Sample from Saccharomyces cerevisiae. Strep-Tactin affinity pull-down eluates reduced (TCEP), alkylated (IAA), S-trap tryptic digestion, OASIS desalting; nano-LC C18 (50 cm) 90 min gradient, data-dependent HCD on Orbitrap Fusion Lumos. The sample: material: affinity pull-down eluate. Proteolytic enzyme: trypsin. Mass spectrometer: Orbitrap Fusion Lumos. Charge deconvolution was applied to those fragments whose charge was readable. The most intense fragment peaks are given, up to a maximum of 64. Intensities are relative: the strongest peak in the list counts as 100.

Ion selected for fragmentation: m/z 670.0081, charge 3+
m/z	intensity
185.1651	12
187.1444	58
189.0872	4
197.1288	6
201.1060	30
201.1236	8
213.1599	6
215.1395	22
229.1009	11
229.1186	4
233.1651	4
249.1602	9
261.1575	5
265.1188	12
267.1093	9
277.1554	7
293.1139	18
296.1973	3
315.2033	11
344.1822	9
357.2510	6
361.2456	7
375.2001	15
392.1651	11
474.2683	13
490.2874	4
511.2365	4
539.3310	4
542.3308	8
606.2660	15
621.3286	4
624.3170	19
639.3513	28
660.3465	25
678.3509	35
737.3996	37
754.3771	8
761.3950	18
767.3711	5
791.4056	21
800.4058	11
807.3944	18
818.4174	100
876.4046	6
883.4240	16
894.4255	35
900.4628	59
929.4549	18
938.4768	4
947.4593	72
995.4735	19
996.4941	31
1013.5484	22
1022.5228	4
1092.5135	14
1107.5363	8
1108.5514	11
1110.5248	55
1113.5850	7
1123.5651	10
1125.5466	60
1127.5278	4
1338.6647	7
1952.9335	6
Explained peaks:
internal ETL: 344.1822
y3: 361.2456
y4: 490.2874
y5: 621.3286
b5: 624.3170
y6-H2O: 660.3465
y6: 678.3509
b6: 737.3996
y7: 807.3944
y8: 894.4255
b7: 900.4628
y9: 995.4735
b8: 1013.5484
y10: 1108.5514
Putative IDs:
  KGFQYLYLTSEGMETLK, probability 0.99
Molecular formula: C92H142N20O28S
Theoretical neutral mass: 2007.0023 Da
Precursor mass error: +0.1 ppm
Protein match: Acetyl-CoA carboxylase (ACC1, Q00955)
Protein positions: 1651-1667
Species: Saccharomyces cerevisiae
Termini: one end was not made by the enzyme